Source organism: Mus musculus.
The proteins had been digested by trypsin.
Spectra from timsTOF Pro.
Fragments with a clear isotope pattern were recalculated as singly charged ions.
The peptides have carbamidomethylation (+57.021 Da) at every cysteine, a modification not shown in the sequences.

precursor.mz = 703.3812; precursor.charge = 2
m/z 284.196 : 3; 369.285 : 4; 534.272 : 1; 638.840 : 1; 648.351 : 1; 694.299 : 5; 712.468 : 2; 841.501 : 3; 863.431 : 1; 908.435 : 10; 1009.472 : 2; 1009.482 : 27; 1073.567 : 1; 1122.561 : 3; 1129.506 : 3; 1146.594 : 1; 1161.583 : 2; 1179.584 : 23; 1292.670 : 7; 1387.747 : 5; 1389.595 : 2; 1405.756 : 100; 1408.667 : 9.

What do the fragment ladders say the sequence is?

Precursor (2+) at m/z 703.3812: neutral mass 1404.748 Da.

y ladder, read from the C-terminal end, beginning with water plus a proton (19.018):
y ion 694.299: +675.281 = an open gap
y ion 908.435: +214.136 = a gap that fits L/I + T (order open)
y ion 1009.482: +101.047 = T
y ion 1122.561: +113.079 = L/I
y ion 1179.584: +57.023 = G
y ion 1292.670: +113.086 = L/I
The last y ion falls 113.09 short of MH+, which corresponds to L/I

b series, N-terminal end first, starting from the mass of a proton (1.007):
b ion 284.196: +283.189 = an open gap
b ion 712.468: +428.272 = an open gap
b ion 841.501: +129.033 = E
Between the last b ion and the whole peptide (MH+ - H2O): 546.24 = an open gap

Partial sequence: LLGLT<gap 214.136>E<gap 546.24>. Any L could be I.

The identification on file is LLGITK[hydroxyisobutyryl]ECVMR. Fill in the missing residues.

K[hydroxyisobutyryl] weighs 214.132, for the gap of 214.136.
C[Carbamidomethyl]VMR weighs 546.241, for the gap of 546.24.
Total: 1404.747 Da calculated, 1404.748 Da from the precursor.

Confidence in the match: probable
Fragment ions: 694.299 = y5 | 908.435 = y6 | 1009.482 = y7 | 1122.561 = y8 | 1179.584 = y9 | 1292.670 = y10 | 284.196 = b3 | 712.468 = b6 | 841.501 = b7 | 1161.583 = y9-H2O | 1405.756 = precursor